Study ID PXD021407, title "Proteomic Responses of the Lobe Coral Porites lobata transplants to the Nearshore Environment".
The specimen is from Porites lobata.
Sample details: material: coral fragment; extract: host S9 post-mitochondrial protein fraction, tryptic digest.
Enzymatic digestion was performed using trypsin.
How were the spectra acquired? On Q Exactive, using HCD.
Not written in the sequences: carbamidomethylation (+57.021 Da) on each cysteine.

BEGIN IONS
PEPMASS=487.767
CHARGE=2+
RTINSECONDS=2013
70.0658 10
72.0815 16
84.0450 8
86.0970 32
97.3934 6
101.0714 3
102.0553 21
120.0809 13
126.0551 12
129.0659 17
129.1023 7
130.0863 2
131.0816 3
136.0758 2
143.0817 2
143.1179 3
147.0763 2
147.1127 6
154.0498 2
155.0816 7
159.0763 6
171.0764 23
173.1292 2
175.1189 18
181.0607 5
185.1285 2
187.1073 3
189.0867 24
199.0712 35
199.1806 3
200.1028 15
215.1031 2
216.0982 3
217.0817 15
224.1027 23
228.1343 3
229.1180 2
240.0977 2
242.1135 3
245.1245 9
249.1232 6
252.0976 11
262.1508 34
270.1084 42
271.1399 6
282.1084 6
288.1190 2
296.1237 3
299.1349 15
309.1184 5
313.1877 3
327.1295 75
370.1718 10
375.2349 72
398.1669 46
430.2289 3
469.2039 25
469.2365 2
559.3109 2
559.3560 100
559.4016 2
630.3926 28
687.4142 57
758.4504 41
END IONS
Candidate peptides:
1) ESAGAAIISR, probability 99%
PTMs: none
Chemical formula: C40H71N13O15
Calculated mass: 973.5193 Da
Cleavages seen: 7 of 9
Protein's organism: Porites lobata
Residues whose order the peaks leave open: E1-S2, A6-I7
Interpreted peaks:
- y1+ +R, 175.1189
- y2+ +S, 262.1508
- y3+ +I, 375.2349
- y5+ +AI, 559.3560
- y6+ +A, 630.3926
- y7+ +G, 687.4142
- y8+ +A, 758.4504
- b2+ +ES, 217.0817
- b3+ +A, 288.1190
- y2-NH3+, 245.1245
- b2-H2O+, 199.0712
- b3-H2O+, 270.1084
- b4-H2O+, 327.1295
- b5-H2O+, 398.1669
- b6-H2O+, 469.2039
- a1+, 102.0553
- a2+, 189.0867
- int. AG-CO, 101.0714
- int. AG, 129.0659
- int. SA-CO, 131.0816
- int. AA, 143.0817
- int. SA, 159.0763
- int. AI, 185.1285
- int. AGA, 200.1028
- int. SAG, 216.0982
- int. AGAA, 271.1399
- int. GAAI, 313.1877
- E-H2O immonium, 84.0450
- L/I immonium, 86.0970